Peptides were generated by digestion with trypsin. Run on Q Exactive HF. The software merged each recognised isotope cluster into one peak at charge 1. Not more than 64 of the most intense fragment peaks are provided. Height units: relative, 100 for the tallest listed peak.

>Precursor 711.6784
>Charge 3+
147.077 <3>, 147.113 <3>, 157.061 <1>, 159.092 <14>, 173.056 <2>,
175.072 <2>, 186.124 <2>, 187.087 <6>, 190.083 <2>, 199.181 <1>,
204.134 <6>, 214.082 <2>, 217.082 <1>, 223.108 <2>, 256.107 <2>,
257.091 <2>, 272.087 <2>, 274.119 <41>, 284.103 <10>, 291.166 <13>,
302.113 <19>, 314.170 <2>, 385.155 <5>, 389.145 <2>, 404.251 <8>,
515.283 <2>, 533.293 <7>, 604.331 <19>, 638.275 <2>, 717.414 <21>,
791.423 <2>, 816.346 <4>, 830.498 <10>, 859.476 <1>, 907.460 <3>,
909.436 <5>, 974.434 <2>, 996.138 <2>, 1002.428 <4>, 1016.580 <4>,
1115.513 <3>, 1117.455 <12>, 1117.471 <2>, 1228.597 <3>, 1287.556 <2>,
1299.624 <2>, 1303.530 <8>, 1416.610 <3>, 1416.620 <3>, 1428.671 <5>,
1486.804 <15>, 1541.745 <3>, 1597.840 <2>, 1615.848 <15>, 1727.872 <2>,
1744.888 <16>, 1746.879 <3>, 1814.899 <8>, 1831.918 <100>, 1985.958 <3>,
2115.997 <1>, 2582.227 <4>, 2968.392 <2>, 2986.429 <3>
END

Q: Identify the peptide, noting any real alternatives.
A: DWSEEGRQEWLLAELSGK - 99%

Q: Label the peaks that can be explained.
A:
147.113 y1
159.092 immonium W
186.124 y2-H2O
204.134 y2
217.082 int. SE
274.119 a2
284.103 b2-H2O
291.166 y3
302.113 b2
314.170 int. LAE
389.145 b3
404.251 y4
515.283 y5-H2O
533.293 y5
604.331 y6
717.414 y7
830.498 y8
907.460 y16-H2O^2
1016.580 y9
1117.455 b9
1303.530 b10
1416.620 b11
1486.804 y13
1597.840 y14-H2O
1615.848 y14
1727.872 y15-NH3
1744.888 y15
1814.899 y16-NH3
1831.918 y16

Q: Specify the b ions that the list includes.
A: b2, b3, b9, b10 and b11.

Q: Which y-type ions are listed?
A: y1, y2, y3, y4, y5, y6, y7, y8, y9, y13, y14, y15 and y16.

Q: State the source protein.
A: Phosphoenolpyruvate carboxylase 3 (PPC3, Q84VW9), residues 477 to 494 (not unique: other genes encoding it, 1).